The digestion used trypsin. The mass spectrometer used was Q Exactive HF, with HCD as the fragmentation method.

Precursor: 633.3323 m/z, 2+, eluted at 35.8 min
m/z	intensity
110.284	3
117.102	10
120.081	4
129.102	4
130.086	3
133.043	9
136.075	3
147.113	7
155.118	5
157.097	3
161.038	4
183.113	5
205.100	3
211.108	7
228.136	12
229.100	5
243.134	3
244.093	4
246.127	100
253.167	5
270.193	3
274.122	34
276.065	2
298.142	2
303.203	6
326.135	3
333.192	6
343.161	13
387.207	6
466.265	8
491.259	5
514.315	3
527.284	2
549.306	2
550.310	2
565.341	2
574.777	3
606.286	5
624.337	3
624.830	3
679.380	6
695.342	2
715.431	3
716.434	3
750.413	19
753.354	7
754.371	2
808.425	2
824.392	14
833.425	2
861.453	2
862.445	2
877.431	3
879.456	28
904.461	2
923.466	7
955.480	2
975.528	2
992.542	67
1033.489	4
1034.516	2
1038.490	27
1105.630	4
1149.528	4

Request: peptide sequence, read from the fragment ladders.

Precursor m/z 633.3323, charge 2+, neutral mass 1264.650 Da.

y fragments, read from the C-terminus, starting with one water and one proton (19.018):
y1 147.113: +128.095 = K
y ion 303.203: +156.090 = possibly R, or G + V (order not shown)
y ion 466.265: +163.062 = Y
y ion 565.341: +99.076 = V
y ion 679.380: +114.039 = N
y ion 750.413: +71.033 = A
y ion 879.456: +129.043 = E
y ion 992.542: +113.086 = L/I
y ion 1105.630: +113.088 = L/I
Beyond the last y ion, up to the whole peptide (MH+): 160.03 = C(+57.02)

Take a proton (1.007) as the start and read the b series from the N-terminus:
b2 274.122: +273.115 = possibly C(+57.02) + L/I, or S + W (order not shown)
b3 387.207: +113.085 = L/I

Together the steps give C[+57.0215]LLEANVY[156.090 Da]K, with each open stretch written as its mass. I and L are not distinguished.

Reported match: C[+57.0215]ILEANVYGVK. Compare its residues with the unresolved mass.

GV weighs 156.090, for the gap of 156.090.
Peptide mass: 1264.649 Da (calculated).

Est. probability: 0.99
Peaks accounted for: a2 (246.127) | y9 (992.542) | b2 (274.122) | y8 (879.456) | y7 (750.413) | a1 (133.043) | y4 (466.265) | y1 (147.113) | y3 (303.203) | b3 (387.207) | y6 (679.380) | y1-18 (129.102) | y10 (1105.630) | y1-17 (130.086) | int. LE (243.134) | int. GV (157.097) | Imm-Y (136.075) | y5 (565.341) | y8-18 (861.453) | y9-17 (975.528)
Probable co-eluting peptide: VQDVAFDSAWK/2 at m/z 633.31, with b2 (228.136) | y2 (333.192) | b3 (343.161) | y4 (491.259) | y5 (606.286) | y6 (753.354) | y7 (824.392) | y8 (923.466) | y9 (1038.490)